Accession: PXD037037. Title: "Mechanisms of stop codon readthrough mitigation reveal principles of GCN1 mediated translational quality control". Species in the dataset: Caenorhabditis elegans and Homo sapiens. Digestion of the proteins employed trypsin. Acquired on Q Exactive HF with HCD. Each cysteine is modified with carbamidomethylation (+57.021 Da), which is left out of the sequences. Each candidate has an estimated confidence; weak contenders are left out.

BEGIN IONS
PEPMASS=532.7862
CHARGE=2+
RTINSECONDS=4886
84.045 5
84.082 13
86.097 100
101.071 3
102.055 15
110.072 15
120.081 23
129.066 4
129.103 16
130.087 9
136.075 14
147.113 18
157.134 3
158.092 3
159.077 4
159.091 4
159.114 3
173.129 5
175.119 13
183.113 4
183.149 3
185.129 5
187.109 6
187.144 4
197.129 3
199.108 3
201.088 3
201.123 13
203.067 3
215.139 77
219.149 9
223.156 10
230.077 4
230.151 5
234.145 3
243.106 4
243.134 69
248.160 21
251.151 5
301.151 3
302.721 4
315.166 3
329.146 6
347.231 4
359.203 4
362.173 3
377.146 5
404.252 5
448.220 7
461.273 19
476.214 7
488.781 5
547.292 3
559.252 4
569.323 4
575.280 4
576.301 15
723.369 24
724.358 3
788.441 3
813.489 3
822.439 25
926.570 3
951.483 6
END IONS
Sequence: LEVFDGGVTK (99%)
Calculated mass: 1063.5550 Da
Intensity explained: 74%
Bonds covered: 9 of 9
Protein match: CUB-like domain-containing protein (C29F3.7, O17616)
Protein's organism: Caenorhabditis elegans
Order not fixed by the main ion series: none
Fragment matches:
mz,ion
147.113,y1
248.160,y2
347.231,y3
404.252,y4
461.273,y5
576.301,y6
723.369,y7
822.439,y8
951.483,y9
243.134,b2
129.103,y1-H2O
130.087,y1-NH3
230.151,y2-H2O
215.139,a2
173.129,internal-VT-CO
183.113,internal-VT-H2O
201.123,internal-VT
230.077,internal-DGG
315.166,internal-GGVT
329.146,internal-DGGV
362.173,internal-VFD
377.146,internal-FDGG
84.045,Imm-E-H2O
84.082,Imm-K-NH3
86.097,Imm-L/I
102.055,Imm-E
120.081,Imm-F